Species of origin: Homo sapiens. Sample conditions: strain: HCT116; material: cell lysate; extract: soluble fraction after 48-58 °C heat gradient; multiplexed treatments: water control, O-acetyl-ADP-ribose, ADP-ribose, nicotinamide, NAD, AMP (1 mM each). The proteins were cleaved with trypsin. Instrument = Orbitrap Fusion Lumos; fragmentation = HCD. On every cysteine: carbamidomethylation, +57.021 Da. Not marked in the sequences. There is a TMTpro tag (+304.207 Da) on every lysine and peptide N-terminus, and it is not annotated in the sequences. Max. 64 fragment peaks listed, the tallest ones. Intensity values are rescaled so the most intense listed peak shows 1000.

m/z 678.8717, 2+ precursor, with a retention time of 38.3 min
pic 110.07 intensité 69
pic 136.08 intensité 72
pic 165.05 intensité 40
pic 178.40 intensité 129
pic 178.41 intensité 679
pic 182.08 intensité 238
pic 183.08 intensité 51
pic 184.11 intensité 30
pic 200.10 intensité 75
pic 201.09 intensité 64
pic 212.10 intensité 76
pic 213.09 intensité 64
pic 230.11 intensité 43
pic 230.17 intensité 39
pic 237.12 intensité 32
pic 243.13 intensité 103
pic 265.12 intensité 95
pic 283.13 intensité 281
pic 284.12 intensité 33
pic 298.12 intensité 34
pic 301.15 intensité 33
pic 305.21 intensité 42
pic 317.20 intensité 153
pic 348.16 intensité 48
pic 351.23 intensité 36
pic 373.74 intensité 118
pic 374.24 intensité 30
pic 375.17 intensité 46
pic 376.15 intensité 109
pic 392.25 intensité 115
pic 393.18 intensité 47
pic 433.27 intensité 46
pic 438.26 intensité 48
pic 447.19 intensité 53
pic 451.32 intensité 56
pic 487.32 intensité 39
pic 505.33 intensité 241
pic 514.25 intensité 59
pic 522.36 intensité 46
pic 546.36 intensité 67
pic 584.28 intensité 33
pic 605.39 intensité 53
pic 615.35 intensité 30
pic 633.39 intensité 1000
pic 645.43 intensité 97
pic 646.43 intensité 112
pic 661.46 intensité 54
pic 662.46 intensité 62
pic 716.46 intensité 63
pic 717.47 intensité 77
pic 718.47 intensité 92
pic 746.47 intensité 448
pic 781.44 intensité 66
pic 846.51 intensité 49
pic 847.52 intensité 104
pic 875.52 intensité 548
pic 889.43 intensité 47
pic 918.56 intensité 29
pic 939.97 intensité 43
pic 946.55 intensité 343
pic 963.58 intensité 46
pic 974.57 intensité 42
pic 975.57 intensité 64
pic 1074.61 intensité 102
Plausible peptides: {"SLQLEAQTY": "99%"}
PTMs: only the fixed ones | Elemental formula: C54[13C]7H98N12[15N]2O20 | Monoisotopic mass: 1355.7257 Da | Mass error: +2.3 ppm | Backbone bonds with an ion: 8 of 8 | Observed mass: 1355.729 Da | Order not shown by the fragments: none
Ion assignments:
633.39,b3
875.52,b5
746.47,b4
946.55,b6
283.13,y2
505.33,b2
182.08,y1
392.25,b1
847.52,a5
243.13,LE internal
1074.61,b7
265.12,y2-H2O
718.47,a4
212.10,QT-H2O internal
200.10,AQ internal
136.08,Imm-Y
201.09,EA internal
605.39,a3
183.08,EA-H2O internal
393.18,y3-H2O
230.11,QT internal
305.21,cleaved tag
487.32,b2-H2O
301.15,AQT internal
918.56,a6